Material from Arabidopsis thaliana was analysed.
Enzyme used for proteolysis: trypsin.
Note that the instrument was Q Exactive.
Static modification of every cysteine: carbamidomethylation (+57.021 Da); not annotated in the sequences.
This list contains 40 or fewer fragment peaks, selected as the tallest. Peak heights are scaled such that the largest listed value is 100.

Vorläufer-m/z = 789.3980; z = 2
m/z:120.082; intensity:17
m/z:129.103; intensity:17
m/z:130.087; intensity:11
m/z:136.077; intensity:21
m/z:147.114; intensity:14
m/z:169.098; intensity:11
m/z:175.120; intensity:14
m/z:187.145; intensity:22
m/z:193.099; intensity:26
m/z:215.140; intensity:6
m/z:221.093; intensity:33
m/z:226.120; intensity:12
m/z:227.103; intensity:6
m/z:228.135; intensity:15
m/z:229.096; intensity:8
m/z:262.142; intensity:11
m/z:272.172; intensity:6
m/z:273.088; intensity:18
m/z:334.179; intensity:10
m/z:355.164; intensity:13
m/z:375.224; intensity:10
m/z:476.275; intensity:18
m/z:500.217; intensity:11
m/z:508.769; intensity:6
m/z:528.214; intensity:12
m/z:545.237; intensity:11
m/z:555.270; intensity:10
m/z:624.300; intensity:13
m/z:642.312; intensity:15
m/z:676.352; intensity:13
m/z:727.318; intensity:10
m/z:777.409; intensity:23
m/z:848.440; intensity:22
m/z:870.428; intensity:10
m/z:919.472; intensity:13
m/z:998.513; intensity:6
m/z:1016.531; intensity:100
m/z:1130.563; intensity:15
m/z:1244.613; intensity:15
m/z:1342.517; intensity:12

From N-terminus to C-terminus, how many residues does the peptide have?
Length: 15 residues.

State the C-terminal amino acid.
Lysine (K)

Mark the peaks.
y(1) at 147.11 | y(2) at 262.14 | y(3) at 375.22 | y(4) at 476.28 | y(6) at 676.35 | y(7) at 777.41 | y(8) at 848.44 | y(9) at 919.47 | y(10) at 1016.53 | y(10)++ at 508.77 | y(11) at 1130.56 | y(12) at 1244.61 | b(2) at 221.09 | b(3) at 334.18 | y(1)-H2O at 129.10 | y(1)-NH3 at 130.09 | y(10)-H2O at 998.51 | b(5)-NH3 at 545.24 | a(2) at 193.10 | int(PA) at 169.10 | int(TI-CO) at 187.15 | int(TI) at 215.14 | int(LN) at 228.14 | int(NN) at 229.10 | imm Y at 136.08

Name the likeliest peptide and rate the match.
GYLNNPAATAETIDK
ID confidence: 0.99

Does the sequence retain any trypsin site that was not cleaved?
The peptide contains none.